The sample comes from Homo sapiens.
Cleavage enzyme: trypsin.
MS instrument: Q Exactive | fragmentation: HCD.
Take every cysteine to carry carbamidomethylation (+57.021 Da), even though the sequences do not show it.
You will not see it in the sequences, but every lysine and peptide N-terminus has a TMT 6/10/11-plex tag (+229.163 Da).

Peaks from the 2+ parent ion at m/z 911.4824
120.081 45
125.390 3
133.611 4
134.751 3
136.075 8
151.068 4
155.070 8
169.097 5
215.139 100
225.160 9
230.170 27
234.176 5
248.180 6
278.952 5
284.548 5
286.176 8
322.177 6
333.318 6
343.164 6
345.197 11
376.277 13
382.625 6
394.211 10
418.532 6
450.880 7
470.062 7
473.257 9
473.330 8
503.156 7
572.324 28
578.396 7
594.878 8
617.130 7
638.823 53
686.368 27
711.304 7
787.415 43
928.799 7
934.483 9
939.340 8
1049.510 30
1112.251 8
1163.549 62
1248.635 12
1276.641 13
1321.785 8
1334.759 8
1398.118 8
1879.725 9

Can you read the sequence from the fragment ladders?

Precursor at m/z 911.4824 and 2+, hence neutral mass 1820.950 Da.

The b series is read from the N-terminus and starts from a proton (1.007):
b1 345.197: +344.190 = D with the terminal +229.16
b2 473.257: +128.060 = Q
b3 572.324: +99.067 = V
b4 686.368: +114.044 = N
b5 787.415: +101.047 = T
b6 934.483: +147.068 = F
b7 1049.510: +115.027 = D
b8 1163.549: +114.039 = N
b9 1276.641: +113.092 = L/I
Subtract the last b ion from the whole peptide (MH+, less water): 527.31 = a gap (residues unknown)

Putting the steps together: DQVNTFDNL[gap 527.31]. This is not a full sequence. L is written for L/I.

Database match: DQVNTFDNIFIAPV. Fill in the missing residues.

- FIAPV: calculated 527.311, observed 527.31
Calculated mass 1820.951 Da; observed 1820.950 Da.

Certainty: secure, 99%
What each peak is: imm(F) = 120.081, int. AP = 169.097, y2 = 215.139, cleaved tag = 230.170, y3 = 286.176, b1 = 345.197, b2 = 473.257, b3 = 572.324, b4 = 686.368, b5 = 787.415, b6 = 934.483, b7 = 1049.510, b8 = 1163.549, a9 = 1248.635, b9 = 1276.641